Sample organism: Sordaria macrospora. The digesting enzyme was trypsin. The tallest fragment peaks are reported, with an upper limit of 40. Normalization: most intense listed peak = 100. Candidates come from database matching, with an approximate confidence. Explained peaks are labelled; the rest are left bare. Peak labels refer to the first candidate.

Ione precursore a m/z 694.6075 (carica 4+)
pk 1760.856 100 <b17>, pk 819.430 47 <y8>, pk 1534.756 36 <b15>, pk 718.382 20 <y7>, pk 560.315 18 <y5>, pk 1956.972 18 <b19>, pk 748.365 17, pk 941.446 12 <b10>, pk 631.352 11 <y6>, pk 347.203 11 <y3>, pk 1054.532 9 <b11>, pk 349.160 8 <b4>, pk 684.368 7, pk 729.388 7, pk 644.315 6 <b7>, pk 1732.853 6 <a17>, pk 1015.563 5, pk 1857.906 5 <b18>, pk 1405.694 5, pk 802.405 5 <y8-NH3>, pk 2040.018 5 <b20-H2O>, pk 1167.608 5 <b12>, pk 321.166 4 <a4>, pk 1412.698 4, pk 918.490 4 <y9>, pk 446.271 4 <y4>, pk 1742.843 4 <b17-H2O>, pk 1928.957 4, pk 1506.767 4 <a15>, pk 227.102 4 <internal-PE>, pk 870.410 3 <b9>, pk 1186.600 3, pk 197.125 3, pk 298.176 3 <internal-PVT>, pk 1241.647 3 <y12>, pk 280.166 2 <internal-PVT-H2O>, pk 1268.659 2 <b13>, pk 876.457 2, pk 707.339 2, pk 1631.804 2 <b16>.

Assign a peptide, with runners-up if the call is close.
GGPHPPTPEALLTHEPEPVTSANVATR
Estimated probability: 0.99

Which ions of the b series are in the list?
b4, b7, b9, b10, b11, b12, b13, b15, b16, b17, b18 and b19.

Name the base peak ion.
The ion observed at m/z 1760.856 is b17. It represents the first 17 residues (GGPHPPTPEALLTHEPE), charge 1+.

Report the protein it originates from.
Small ribosomal subunit protein uS8m (SMACR_00498, A0A8S9A391), residues 51 to 77.